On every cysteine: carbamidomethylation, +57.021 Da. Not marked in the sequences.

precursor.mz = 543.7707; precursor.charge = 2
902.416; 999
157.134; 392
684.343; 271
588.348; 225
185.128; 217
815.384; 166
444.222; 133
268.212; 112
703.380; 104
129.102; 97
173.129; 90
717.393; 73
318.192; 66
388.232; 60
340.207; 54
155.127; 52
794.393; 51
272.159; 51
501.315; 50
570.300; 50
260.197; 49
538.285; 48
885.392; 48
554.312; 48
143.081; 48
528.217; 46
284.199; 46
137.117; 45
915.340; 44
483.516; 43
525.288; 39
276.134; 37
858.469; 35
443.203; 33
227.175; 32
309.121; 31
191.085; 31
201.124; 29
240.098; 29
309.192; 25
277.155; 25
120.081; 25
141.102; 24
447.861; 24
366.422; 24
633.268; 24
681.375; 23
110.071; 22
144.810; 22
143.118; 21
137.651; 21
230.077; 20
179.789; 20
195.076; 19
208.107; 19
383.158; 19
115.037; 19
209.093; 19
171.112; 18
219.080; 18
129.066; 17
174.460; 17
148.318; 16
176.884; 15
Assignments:
137.12: y1-H2O
155.13: y1
157.13: a2
173.13: int. LS-CO
185.13: b2
191.09: int. SM-CO
201.12: int. LS
219.08: int. SM
272.16: b3
340.21: y3
570.30: y5
684.34: y6
815.38: y7
885.39: y8-NH3
902.42: y8
Call: ALSMNTENAK[+8.0142]
Certainty: very strong, 99%
Modified residues: a heavy SILAC label on K10 | Molecular formula: C37[13C]6H75N11[15N]2O17S | Theoretical neutral mass: 1085.5267 Da | Bond coverage: 6 of 9 | Residues whose order the peaks leave open: A1-L2, T6-E7, N8-A9

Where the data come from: Species of origin: Homo sapiens. The sample: strain: Jurkat T cells with heavy-labelled Raji B cells; material: PD-1-OST affinity-purified complexes from cell lysate; extract: Strep-Tactin affinity purification. Protease used: trypsin. The experiment used Orbitrap Fusion Lumos as its mass spectrometer. Fragments with a clear isotope pattern were recalculated as singly charged ions.